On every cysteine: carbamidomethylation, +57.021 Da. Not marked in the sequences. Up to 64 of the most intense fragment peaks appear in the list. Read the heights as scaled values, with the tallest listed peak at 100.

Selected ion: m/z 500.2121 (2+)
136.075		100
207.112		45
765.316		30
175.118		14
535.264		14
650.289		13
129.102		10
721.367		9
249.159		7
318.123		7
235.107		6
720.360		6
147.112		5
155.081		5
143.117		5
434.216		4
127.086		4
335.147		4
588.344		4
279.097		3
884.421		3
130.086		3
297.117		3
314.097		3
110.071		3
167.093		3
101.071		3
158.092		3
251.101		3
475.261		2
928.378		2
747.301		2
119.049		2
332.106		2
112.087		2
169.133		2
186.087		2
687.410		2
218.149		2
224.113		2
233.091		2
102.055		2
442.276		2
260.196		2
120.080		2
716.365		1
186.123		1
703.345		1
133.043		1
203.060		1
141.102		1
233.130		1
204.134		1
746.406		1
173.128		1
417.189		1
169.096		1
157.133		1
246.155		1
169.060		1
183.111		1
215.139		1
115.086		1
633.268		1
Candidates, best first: {"AYDDTVCR": "99%"}
Precursor mass error: -3.1 ppm; Matched intensity: 70%; Backbone bonds with an ion: 7 of 7; Precursor neutral mass: 998.410 Da; Order not shown by the fragments: none
Peak labels: y(1) at 175.118, y(2) at 335.147, y(3) at 434.216, y(4) at 535.264, y(5) at 650.289, y(6) at 765.316, y(7) at 928.378, b(2) at 235.107, y(1)-NH3 at 158.092, y(2)-NH3 at 318.123, y(3)-NH3 at 417.189, y(5)-NH3 at 633.268, y(6)-H2O at 747.301, a(2) at 207.112, internal-YD-CO at 251.101, internal-YD at 279.097, internal-DDT-H2O at 314.097, internal-DDT at 332.106, immonium R-NH3 at 112.087, immonium C(cam) at 133.043, immonium Y at 136.075

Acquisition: Cleavage enzyme: trypsin. Instrument = Q Exactive HF; fragmentation = HCD.